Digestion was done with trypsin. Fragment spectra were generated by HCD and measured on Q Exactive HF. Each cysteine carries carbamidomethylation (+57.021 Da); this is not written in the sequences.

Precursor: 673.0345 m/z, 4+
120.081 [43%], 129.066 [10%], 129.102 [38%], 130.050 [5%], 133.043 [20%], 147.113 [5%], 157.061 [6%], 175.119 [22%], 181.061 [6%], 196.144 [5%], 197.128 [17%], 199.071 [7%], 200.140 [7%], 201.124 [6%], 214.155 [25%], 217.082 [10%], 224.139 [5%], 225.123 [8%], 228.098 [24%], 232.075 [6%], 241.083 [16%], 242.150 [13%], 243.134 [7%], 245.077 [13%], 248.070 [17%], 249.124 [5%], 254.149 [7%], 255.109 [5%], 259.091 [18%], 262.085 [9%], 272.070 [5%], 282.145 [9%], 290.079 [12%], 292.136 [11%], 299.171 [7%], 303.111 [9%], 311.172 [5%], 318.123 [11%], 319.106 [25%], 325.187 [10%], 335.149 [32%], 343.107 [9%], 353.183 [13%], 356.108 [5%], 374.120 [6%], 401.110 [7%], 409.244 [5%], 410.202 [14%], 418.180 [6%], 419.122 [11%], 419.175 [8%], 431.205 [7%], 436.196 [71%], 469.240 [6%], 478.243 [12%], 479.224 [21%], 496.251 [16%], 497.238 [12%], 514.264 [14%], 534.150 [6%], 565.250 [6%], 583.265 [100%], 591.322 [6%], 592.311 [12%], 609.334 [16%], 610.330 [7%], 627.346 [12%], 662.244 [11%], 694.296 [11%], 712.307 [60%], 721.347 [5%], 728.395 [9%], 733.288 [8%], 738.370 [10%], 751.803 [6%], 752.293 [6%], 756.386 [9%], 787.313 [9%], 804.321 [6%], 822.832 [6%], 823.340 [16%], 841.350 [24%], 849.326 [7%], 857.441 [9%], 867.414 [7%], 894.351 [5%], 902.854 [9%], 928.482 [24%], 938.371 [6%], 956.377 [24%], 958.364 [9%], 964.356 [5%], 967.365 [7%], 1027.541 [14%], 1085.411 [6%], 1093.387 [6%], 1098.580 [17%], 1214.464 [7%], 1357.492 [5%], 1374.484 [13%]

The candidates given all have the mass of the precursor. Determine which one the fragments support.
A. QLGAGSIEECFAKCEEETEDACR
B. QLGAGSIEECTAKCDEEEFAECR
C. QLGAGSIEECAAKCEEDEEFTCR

C (QLGAGSIEECAAKCEEDEEFTCR). Matched b and y fragment ions: 10 for A, 10 for B and 21 for C.

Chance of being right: 99%
Fragment ions: 583.265: y4; 436.196: y3; 712.307: y5; 120.081: imm(F); 335.149: y2; 214.155: a2; 956.377: y7; 841.350: y6; 175.119: y1; 133.043: imm(C(cam)); 259.091: internal-EE; 496.251: b6-H2O; 609.334: b7-H2O; 241.083: internal-EE-H2O; 823.340: y6-H2O; 514.264: b6; 410.202: b5-NH3; 1374.484: y10; 242.150: b2; 353.183: b4-NH3; 245.077: internal-ED; 627.346: b7; 497.238: b6-NH3; 290.079: internal-EC; 694.296: y5-H2O; 318.123: y2-NH3; 292.136: y4²⁺; 419.122: internal-EEC; 738.370: b8-H2O; 217.082: internal-ED-CO; 129.066: internal-GA; 756.386: b8; 902.854: y14²⁺; 262.085: internal-TC; 282.145: b3-NH3; 303.111: internal-CAA; 787.313: y12²⁺; 958.364: y15-H2O²⁺; 225.123: b2-NH3; 419.175: y3-NH3; 431.205: internal-CAAK; 1214.464: y9; 867.414: b9-H2O; 299.171: b3; 401.110: internal-EEC-H2O; 967.365: y15²⁺; 200.140: internal-AK; 243.134: internal-IE; 374.120: internal-EED; 201.124: internal-SI; 232.075: internal-CA; 534.150: internal-CEED; 822.832: y13²⁺; 751.803: y11²⁺; 938.371: y7-H2O; 565.250: y4-H2O; 1085.411: y8; 249.124: internal-FT; 224.139: b2-H2O; 272.070: internal-EC-H2O; 356.108: internal-EED-H2O
Probably co-isolated: SCAVAEYGVYVK, charge 2, m/z 673.33; its peaks: 147.113: y1; 248.070: b2; 319.106: b3; 409.244: y3; 728.395: y6; 857.441: y7; 1027.541: y9; 1098.580: y10